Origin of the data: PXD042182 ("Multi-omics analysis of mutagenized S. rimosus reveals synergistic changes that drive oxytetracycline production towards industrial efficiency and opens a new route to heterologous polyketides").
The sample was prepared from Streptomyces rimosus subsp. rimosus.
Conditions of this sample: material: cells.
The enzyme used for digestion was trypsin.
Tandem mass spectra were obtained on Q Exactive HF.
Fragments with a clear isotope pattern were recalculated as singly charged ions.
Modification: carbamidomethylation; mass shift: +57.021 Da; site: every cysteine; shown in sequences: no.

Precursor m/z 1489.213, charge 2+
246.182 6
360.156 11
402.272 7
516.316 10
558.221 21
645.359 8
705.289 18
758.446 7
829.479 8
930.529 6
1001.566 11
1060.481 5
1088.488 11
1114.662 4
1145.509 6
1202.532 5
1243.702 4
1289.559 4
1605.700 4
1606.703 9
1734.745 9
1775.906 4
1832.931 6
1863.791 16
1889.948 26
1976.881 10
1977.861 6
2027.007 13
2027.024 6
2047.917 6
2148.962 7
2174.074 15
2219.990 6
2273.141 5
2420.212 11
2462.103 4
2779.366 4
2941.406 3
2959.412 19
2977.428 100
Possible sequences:
1) [Gln->pyro-Glu]-QSPFDFVFHGGSGSTAEEIATALENGVVK (0.99)
Elemental formula: C133H197N33O45
Calculated monoisotopic mass: 2976.4141 Da
Intensity explained: 88%
Backbone bonds with an ion: 20 of 28
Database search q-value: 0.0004
Source protein: Fructose-bisphosphate aldolase (fba2, A0ABY3Z4Z8)
Residues: 241-269
Protein's organism: Streptomyces rimosus
Observed mass: 2976.411 Da
Residues whose order the peaks leave open: Q1-S2, P3-D5, G13-A16, G26-V27, V28-K29
Fragment ions:
246.182 6 y2
360.156 11 internal-PFD
402.272 7 y4
516.316 10 y5
558.221 21 b5
645.359 8 y6
705.289 18 b6
758.446 7 y7
829.479 8 y8
930.529 6 y9
1001.566 11 y10
1060.481 5 ?
1088.488 11 b9
1114.662 4 ?
1145.509 6 b10
1202.532 5 b11
1243.702 4 y12
1289.559 4 b12
1605.700 4 b16
1606.703 9 ?
1734.745 9 b17
1775.906 4 y18
1832.931 6 y19
1863.791 16 b18
1889.948 26 y20
1976.881 10 b19
1977.861 6 ?
2027.007 13 y21
2027.024 6 ?
2047.917 6 b20
2148.962 7 b21
2174.074 15 y22
2219.990 6 b22
2273.141 5 y23
2420.212 11 y24
2462.103 4 b24
2779.366 4 y27
2941.406 3 ?
2959.412 19 ?
2977.428 100 prec